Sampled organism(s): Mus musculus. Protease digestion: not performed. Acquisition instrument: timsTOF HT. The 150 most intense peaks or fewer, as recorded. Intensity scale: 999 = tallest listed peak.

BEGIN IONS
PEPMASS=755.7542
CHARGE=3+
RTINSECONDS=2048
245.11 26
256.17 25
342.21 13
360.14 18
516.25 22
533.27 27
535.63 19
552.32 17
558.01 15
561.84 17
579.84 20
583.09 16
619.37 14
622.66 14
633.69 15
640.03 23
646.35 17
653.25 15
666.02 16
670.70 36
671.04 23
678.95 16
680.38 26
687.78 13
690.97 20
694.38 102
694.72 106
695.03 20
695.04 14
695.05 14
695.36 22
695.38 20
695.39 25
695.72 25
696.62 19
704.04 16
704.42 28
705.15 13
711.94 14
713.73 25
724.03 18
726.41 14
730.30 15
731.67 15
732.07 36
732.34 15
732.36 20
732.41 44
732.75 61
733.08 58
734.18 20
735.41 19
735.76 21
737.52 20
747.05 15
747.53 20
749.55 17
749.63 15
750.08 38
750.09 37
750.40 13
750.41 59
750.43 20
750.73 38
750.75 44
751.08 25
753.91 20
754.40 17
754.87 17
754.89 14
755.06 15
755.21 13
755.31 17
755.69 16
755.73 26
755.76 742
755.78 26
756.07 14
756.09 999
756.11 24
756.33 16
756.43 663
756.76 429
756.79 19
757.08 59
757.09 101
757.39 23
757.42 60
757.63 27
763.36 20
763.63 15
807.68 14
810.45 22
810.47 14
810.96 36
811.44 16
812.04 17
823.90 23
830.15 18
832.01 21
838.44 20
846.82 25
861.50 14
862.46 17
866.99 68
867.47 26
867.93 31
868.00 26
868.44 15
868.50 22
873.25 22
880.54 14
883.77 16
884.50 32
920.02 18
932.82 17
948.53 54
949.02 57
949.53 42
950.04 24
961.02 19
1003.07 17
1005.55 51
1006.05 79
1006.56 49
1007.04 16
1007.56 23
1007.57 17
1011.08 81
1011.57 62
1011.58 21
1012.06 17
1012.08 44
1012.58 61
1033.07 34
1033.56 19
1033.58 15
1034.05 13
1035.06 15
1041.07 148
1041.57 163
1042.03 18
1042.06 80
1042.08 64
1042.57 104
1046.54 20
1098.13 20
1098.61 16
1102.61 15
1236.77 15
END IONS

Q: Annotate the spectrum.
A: 756.09: parent^3+ isotope | 755.76: parent^3+ | 756.43: parent^3+ 2nd isotope | 756.76: parent^3+ 3rd isotope | 1041.57: y17^2+ isotope | 1041.07: y17^2+ | 694.72: y17^3+ isotope | 1042.57: y17^2+ 3rd isotope | 694.38: y17^3+ | 1011.08: b17^2+ | 1042.06: y17^2+ 2nd isotope | 1006.05: y16^2+ isotope | 866.99: y14^2+ | 1012.58: b17^2+ 3rd isotope | 750.41: parent-NH3^3+ isotope | 949.02: y15^2+ isotope | 948.53: y15^2+ | 1005.55: y16^2+ | 750.75: parent-NH3^3+ 2nd isotope | 1012.08: b17^2+ 2nd isotope | 949.53: y15^2+ 2nd isotope | 750.08: parent-NH3^3+ | 810.96: y13^2+ isotope | 533.27: b5 | 245.11: y2 | 680.38: y11^2+ | 751.08: parent-NH3^3+ 3rd isotope | 256.17: b3 | 695.39: y17^3+ 3rd isotope | 810.45: y13^2+ | 516.25: b5-NH3 | 1011.58: b17^2+ isotope | 732.36: y6 | 753.91: y12^2+ | 1046.54: y8 | 360.14: y3 | 646.35: b6 | 695.05: y17^3+ 2nd isotope

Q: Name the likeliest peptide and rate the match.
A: ALANYILFKGKWKKPFDPE
Estimated confidence: 0.99